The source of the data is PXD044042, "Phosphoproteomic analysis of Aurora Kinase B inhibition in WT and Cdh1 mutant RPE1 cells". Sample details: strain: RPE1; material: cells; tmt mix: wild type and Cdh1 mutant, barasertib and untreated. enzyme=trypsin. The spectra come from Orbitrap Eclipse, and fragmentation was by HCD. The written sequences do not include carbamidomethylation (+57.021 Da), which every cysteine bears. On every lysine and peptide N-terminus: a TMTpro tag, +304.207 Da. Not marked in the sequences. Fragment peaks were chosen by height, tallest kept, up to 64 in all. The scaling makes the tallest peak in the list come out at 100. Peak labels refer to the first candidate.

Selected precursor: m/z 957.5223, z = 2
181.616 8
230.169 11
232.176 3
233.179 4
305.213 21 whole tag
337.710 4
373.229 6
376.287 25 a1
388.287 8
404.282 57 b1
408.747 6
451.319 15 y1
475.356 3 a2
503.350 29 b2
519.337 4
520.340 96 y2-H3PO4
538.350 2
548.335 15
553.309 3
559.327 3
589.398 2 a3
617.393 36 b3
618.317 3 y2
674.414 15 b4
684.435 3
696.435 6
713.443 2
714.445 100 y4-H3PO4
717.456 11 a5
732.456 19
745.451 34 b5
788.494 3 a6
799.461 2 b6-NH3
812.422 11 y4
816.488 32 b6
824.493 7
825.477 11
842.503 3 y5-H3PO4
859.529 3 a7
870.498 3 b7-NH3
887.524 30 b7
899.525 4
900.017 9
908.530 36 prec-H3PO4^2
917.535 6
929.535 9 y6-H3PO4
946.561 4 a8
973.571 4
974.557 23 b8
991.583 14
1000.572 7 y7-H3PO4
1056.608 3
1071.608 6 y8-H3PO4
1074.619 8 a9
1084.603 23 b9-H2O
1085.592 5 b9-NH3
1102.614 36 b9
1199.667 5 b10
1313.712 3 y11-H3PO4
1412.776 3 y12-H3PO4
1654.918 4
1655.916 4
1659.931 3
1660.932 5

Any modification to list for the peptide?
Yes, list phosphorylation on S12.

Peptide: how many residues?
Length: 13 residues.

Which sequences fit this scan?
VVNGAAASQPPS(+79.97)K (secure)

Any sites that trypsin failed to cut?
Missed cleavages: none.

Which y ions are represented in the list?
y1, y2 and y4.

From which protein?
Splicing factor 3B subunit 1 (SF3B1, O75533), residues 183 to 195.